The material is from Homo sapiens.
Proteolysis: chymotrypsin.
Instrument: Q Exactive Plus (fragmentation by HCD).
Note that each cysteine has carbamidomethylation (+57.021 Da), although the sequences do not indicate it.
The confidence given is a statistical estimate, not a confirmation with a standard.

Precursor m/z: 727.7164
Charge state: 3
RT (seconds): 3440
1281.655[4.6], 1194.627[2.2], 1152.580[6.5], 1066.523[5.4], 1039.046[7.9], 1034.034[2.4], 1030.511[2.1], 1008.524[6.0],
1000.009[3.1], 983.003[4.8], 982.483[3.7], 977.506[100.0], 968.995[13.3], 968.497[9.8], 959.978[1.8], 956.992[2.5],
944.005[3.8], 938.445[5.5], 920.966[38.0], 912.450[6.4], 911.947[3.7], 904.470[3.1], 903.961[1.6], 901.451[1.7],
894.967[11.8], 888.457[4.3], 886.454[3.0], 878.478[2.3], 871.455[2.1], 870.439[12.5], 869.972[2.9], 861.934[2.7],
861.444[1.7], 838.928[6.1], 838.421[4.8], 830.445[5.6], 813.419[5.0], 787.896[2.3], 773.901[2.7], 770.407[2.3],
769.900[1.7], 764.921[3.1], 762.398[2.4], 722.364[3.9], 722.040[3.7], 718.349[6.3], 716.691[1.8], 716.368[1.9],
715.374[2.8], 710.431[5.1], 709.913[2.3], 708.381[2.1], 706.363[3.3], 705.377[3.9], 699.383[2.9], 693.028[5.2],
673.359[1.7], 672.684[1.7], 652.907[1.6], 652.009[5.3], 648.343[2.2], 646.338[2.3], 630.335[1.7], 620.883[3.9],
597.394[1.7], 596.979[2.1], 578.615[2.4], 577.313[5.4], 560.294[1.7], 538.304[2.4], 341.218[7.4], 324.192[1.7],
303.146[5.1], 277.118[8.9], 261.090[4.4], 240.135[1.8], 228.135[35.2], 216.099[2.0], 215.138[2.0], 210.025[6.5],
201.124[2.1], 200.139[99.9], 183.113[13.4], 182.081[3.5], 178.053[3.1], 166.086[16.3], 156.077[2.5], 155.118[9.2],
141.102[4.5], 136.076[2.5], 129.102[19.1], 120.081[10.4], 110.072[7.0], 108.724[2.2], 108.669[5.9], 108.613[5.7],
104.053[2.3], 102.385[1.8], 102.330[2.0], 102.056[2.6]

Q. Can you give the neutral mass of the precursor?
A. 2180.127 Da, i.e. (m/z − 1.00728) × 3.

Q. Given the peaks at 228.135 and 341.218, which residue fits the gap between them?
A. A residue mass of 113.084, that of leucine or isoleucine (L/I), matches the observed gap of 113.083.

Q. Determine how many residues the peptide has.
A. The peptide is 19 residues long.

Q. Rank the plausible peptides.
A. {"NILTNSEKSKKAREGVMEF": "almost certain"}

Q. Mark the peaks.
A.
y17++	977.51
a2	200.14
y16++	920.97
b2	228.14
y1	166.09
y17-NH3++	969.00
y15++	870.44
imm(F)	120.08
y17-H2O++	968.50
y2-H2O	277.12
b3	341.22
y16-NH3++	912.45
b18++	1008.52
y8	938.45
y9	1066.52
y17+++	652.01
y14++	813.42
y11	1281.66
int ME	261.09
y12++	705.38
b17++	944.01
p-NH3+++	722.04
y16-H2O++	911.95
b18-NH3++	1000.01
b16-NH3++	869.97
y15-NH3++	861.93
imm(E)	102.06
b5-H2O	538.30
y18++	1034.03
imm(M)	104.05
y13++ 13C	770.41
b16++	878.48
y10	1194.63
int LT	215.14
int TN	216.10
y13++	769.90
y15-H2O++	861.44
b3-NH3	324.19